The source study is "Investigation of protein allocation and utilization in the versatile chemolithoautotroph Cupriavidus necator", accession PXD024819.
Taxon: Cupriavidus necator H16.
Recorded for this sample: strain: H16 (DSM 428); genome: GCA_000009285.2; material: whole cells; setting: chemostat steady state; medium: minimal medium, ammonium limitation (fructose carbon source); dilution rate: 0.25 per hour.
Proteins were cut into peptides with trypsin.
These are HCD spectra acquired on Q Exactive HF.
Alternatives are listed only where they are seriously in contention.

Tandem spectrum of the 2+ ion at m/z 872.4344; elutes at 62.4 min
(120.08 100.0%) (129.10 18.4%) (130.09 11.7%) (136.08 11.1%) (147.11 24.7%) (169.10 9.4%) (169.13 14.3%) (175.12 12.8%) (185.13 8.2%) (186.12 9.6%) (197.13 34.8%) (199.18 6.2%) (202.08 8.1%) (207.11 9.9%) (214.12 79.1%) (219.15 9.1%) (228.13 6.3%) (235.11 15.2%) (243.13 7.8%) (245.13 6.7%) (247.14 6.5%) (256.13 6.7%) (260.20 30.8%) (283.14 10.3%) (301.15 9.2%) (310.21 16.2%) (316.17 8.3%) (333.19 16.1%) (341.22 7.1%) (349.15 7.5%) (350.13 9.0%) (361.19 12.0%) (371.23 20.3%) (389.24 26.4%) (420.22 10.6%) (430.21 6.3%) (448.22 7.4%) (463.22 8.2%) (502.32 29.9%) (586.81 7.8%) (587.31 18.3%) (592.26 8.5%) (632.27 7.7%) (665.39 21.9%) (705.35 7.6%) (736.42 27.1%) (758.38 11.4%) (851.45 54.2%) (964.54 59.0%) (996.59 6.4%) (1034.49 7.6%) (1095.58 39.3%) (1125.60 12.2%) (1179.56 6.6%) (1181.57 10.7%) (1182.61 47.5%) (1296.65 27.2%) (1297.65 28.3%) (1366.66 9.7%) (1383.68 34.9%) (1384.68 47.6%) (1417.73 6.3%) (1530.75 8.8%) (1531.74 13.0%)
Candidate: GGVFSNSMIDAYIELK 0.99
Modifications: none | Chemical formula: C78H122N18O25S | Mass error: -0.4 ppm | Backbone bonds with an ion: 13 of 15 | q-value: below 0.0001 | Protein match: Glutamine synthetase (glnA1, Q0K990) | Residues: 434-449 | Neutral mass: 1742.854 Da
Annotation:
  147.11 y1 +K
  260.20 y2 +L
  389.24 y3 +E
  502.32 y4 +I
  665.39 y5 +Y
  736.42 y6 +A
  851.45 y7 +D
  964.54 y8 +I
  1095.58 y9 +M
  1182.61 y10 +S
  1296.65 y11 +N
  1383.68 y12 +S
  1530.75 y13 +F
  214.12 b3 +GGV
  361.19 b4 +F
  448.22 b5 +S
  129.10 y1-18
  130.09 y1-17
  371.23 y3-18
  1366.66 y12-17
  430.21 b5-18
  632.27 b7-17
  186.12 a3
  333.19 a4
  420.22 a5
  202.08 int. SN
  207.11 int. FS-28
  219.15 int. VF-28
  235.11 int. FS
  243.13 int. IE
  247.14 int. VF
  349.15 int. FSN
  350.13 int. DAY
  463.22 int. IDAY
  120.08 imm(F)
  136.08 imm(Y)
  1297.65 y11 13C
  1384.68 y12 13C
  1531.74 y13 13C